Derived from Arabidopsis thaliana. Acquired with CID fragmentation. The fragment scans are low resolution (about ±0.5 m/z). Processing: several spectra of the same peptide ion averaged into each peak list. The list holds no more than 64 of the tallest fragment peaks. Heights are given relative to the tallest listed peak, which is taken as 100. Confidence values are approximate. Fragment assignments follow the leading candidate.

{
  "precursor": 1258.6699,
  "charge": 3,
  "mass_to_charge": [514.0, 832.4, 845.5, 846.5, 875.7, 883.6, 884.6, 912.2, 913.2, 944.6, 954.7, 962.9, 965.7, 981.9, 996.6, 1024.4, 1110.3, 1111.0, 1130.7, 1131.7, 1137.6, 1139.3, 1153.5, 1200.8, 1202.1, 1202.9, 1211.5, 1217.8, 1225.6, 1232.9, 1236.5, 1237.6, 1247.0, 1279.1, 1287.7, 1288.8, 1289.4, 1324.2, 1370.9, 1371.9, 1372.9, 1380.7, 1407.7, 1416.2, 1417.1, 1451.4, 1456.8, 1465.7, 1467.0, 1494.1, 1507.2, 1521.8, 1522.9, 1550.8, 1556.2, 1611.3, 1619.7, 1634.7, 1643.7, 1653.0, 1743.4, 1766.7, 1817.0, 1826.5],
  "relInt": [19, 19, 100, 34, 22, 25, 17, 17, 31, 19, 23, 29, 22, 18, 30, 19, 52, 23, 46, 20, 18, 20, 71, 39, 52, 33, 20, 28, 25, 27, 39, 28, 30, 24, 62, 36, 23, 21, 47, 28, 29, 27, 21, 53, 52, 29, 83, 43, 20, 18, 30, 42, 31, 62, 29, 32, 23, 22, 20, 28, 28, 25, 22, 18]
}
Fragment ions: y7 845.5; y8 944.6; y11 1200.8; y13 1370.9; y17^2 883.6; y18^2 912.2; y19^2 962.9; y31^2 1619.7; b8 1024.4; b9 1153.5; b13 1521.8; b15^2 875.7; b20^2 1110.3; b24^2 1287.7; b27^2 1416.2; b28^2 1465.7; b29^2 1494.1; y7 isotope 846.5; y13 isotope 1371.9; b13 isotope 1522.9
Proposed sequence: (+144.10)-TPGHPENFETPGIEVTTGPLGQGIANAVGLALAEK(+144.10) (fairly high, 90%)
PTMs: an iTRAQ 4-plex tag on the N-terminus and an iTRAQ 4-plex tag on K35
Formula: C162[13C]6H269N43[15N]2O53
Calculated mass: 3772.9879 Da
Share of listed intensity explained: 38%
Taxon: Arabidopsis thaliana
Residues the ladder does not order: T1-H4, P5-F8, T10-I13, E14-V15, P19-L20, G21-Q22, G23-I24, A25-A27, L30-K35